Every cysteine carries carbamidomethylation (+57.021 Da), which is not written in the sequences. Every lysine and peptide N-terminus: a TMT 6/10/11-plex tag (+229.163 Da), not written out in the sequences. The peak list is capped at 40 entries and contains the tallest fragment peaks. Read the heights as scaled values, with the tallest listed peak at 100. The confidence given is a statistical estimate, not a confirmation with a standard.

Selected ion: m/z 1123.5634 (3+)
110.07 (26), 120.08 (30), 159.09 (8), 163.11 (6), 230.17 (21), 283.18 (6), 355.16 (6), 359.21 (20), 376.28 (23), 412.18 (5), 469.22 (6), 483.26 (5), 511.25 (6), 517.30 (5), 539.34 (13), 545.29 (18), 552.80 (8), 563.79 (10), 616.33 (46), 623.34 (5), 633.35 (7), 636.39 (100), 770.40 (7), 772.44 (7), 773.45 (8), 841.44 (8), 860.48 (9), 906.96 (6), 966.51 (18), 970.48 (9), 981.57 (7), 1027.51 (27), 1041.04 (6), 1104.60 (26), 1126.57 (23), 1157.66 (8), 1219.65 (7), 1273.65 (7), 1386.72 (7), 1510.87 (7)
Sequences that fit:
- EWAPGAEGVFLTGEFSGWNPFSHPYK	0.99
Mods: only the fixed ones
Monoisotopic mass: 3367.6708 Da
Mass error: -0.7 ppm
Explained intensity: 82%
Bonds covered: 16 of 25
Measured neutral mass: 3367.668 Da
Order not fixed by the main ion series: P4-G5, T12-N19, P20-F21
Peak annotations:
| m/z | ion |
|---|---|
| 376.28 | y1 |
| 539.34 | y2 |
| 636.39 | y3 |
| 773.45 | y4 |
| 860.48 | y5 |
| 1104.60 | y7 |
| 552.80 | y7(2+) |
| 359.21 | b1 |
| 545.29 | b2 |
| 616.33 | b3 |
| 770.40 | b5 |
| 841.44 | b6 |
| 970.48 | b7 |
| 1027.51 | b8 |
| 1126.57 | b9 |
| 1273.65 | b10 |
| 1386.72 | b11 |
| 517.30 | a2 |
| 355.16 | int PGAE |
| 412.18 | int PGAEG |
| 469.22 | int PFSH |
| 511.25 | int PGAEGV |
| 110.07 | immonium H |
| 120.08 | immonium F |
| 159.09 | immonium W |
| 230.17 | whole tag |

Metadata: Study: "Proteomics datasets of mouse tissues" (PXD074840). In terms of species, the sample is from Mus musculus. Recorded for this sample: strain: C57BL/6N; sex: male and female mixed in TMT set. Peptides were generated by digestion with trypsin. The mass spectrometer used was Orbitrap Exploris 240, with HCD as the fragmentation method.